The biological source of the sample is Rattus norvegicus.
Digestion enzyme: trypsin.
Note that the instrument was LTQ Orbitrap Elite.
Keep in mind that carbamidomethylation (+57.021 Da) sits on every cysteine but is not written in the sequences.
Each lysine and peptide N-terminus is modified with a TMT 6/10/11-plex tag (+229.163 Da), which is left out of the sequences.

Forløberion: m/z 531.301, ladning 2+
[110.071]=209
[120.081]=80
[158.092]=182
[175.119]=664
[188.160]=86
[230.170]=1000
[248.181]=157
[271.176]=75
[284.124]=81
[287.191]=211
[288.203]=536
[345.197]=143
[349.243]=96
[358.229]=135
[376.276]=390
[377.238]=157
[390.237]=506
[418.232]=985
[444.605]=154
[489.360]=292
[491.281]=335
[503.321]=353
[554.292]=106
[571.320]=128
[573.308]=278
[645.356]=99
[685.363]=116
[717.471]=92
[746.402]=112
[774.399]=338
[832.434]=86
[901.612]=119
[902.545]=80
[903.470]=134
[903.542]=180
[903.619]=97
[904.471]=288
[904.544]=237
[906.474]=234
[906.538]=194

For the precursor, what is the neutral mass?
Multiplying (m/z − 1.00728) by 2 gives a neutral mass of 1060.587 Da.

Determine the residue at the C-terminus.
Arginine, R.

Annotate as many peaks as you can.
120.081	immonium F
158.092	y1-NH3+
175.119	y1+
230.170	tag ion
271.176	y2-NH3+
284.124	internal PGE
288.203	y2+
349.243	a1+
377.238	b1+
491.281	b2+
554.292	y5-NH3+
571.320	y5+
645.356	b4+
685.363	y6+
746.402	a5+
774.399	b5+

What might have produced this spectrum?
FNPGELR
Assignment confidence: almost certain

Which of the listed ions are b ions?
b1, b2, b4 and b5.

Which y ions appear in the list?
y1, y2, y5 and y6.